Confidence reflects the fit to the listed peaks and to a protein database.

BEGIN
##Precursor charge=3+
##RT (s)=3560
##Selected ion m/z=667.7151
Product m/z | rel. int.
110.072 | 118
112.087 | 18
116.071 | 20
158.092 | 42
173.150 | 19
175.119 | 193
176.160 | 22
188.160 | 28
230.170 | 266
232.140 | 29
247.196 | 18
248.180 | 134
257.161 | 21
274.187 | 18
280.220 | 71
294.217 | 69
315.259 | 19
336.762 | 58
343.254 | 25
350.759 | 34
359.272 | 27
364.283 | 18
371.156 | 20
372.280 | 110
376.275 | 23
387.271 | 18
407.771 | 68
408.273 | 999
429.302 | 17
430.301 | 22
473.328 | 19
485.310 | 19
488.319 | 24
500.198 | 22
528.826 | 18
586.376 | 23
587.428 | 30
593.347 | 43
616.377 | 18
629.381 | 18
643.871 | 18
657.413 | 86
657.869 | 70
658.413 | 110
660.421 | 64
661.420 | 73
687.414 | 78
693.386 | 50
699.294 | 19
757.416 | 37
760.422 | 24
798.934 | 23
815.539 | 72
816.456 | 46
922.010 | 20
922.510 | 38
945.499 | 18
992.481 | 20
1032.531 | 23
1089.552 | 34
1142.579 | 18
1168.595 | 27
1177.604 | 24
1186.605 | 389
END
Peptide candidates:
  [TMT6plex]-K[TMT6plex]LDPGSEEAQTLVR | 0.99
Modifications: a TMT 6/10/11-plex tag on the N-terminus and a TMT 6/10/11-plex tag on K1
Chemical formula: C81[13C]8H151N21[15N]2O28
Calculated mass: 2000.1308 Da
Bond coverage: 13 of 13
Peaks accounted for: 112.09 (Imm-R-17), 158.09 (y1-17), 175.12 (y1), 230.17 (tag ion), 257.16 (y2-17), 274.19 (y2), 294.22 (b1^2), 350.76 (b2^2), 371.16 (internal PGSE), 387.27 (y3), 408.27 (b3^2), 485.31 (b5^2), 488.32 (y4), 500.20 (internal PGSEE), 528.83 (b6^2), 587.43 (b1), 593.35 (b7^2), 616.38 (y5), 657.87 (b8^2), 687.41 (y6), 693.39 (b9^2), 757.42 (b10^2), 798.93 (b11-18^2), 815.54 (b3), 816.46 (y7), 945.50 (y8), 1032.53 (y9), 1089.55 (y10), 1168.60 (y11-18), 1186.61 (y11)

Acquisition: The biological source of the sample is Equus caballus. Sample conditions: strain: Thoroughbred; material: gluteus medius muscle; mixed groups: 5 RER-susceptible and 5 control horses in one TMT11 multiplex. Proteins were subjected to digestion with trypsin. The experiment used Q Exactive HF as its mass spectrometer.